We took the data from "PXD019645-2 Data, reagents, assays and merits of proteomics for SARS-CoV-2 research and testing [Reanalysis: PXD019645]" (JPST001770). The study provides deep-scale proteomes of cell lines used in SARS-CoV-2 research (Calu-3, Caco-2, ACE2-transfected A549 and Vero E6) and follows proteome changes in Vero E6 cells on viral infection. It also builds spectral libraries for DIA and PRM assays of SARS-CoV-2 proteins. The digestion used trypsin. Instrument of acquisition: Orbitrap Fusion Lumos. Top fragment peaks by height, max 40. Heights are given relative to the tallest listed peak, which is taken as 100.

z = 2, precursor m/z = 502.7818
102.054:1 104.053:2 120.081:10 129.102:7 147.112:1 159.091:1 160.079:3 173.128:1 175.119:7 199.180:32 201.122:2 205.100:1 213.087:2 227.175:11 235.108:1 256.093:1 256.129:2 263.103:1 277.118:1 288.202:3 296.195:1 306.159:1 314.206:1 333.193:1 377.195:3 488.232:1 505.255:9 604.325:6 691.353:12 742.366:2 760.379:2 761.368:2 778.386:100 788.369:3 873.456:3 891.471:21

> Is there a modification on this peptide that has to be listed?
Modifications to report: none.

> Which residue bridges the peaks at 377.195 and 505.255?
Gap of 128.060 observed, consistent with residue mass 128.059 for glutamine (Q).

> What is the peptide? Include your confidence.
{"ILSSVQAMR": 0.99}

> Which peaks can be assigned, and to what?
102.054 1 none
104.053 2 immonium M
120.081 10 none
129.102 7 none
147.112 1 none
159.091 1 none
160.079 3 none
173.128 1 internal LS-CO
175.119 7 y1
199.180 32 a2
201.122 2 internal LS
205.100 1 none
213.087 2 none
227.175 11 b2
235.108 1 none
256.093 1 none
256.129 2 none
263.103 1 none
277.118 1 none
288.202 3 none
296.195 1 b3-H2O
306.159 1 y2
314.206 1 b3
333.193 1 none
377.195 3 y3
488.232 1 y4-NH3
505.255 9 y4
604.325 6 y5
691.353 12 y6
742.366 2 none
760.379 2 y7-H2O
761.368 2 none
778.386 100 y7
788.369 3 none
873.456 3 y8-H2O
891.471 21 y8

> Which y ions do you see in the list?
y1, y2, y3, y4, y5, y6, y7 and y8.

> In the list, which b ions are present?
b2 and b3.

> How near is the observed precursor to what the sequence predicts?
The m/z calculates to 502.7815, so the error is +0.6 ppm.

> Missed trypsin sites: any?
Zero.